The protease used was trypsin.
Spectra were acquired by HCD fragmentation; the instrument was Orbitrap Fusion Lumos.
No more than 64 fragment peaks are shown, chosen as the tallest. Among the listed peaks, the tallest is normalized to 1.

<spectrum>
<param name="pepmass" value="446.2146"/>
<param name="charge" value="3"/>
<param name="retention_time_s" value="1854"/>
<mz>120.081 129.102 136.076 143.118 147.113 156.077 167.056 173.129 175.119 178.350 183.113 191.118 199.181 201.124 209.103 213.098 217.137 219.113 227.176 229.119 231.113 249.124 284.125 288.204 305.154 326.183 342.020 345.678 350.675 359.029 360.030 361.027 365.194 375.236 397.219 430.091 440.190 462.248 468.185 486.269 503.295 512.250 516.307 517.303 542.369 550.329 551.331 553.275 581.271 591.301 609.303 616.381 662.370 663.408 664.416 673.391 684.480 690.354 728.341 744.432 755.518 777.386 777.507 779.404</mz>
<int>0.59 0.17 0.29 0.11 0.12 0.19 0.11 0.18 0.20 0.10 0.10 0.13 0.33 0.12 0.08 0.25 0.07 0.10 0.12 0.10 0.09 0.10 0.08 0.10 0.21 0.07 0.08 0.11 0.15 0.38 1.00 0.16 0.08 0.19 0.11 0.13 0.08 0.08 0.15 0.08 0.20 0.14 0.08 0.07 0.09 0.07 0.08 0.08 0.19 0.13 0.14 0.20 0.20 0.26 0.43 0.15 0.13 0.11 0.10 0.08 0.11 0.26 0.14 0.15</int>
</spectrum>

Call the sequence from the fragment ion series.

For precursor m/z 446.2146 and charge 3+: neutral mass 1335.622 Da.

y series (read from the C-terminus; start 19.018, water plus a proton):
y1 156.077: +137.059 = H
y2 213.098: +57.021 = G
y3 326.183: +113.085 = L/I
y4 397.219: +71.036 = A
y5 512.250: +115.031 = D
y6 609.303: +97.053 = P
Between the last y ion and the whole peptide (MH+): 727.33 = residues left unassigned

The b series is read from the N-terminus and starts from a proton (1.007):
b(n) 468.185: +467.178 = residues left unassigned
b(n) 581.271: +113.086 = L/I
b(n) 728.341: +147.070 = F

What the steps support is [467.178]LFPDALGH; they leave the rest open. L = Leu or Ile.

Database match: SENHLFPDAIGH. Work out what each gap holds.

467.178: SENH, 467.176 by calculation
The peptide's calculated mass is 1335.621 Da.

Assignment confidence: 99%
Peaks accounted for:
120.081: imm. F
156.077: y1
213.098: y2
284.125: internal-PDA
305.154: y6 2+
326.183: y3
365.194: internal-NHL
397.219: y4
440.190: a4
468.185: b4
512.250: y5
553.275: a5
581.271: b5
609.303: y6
728.341: b6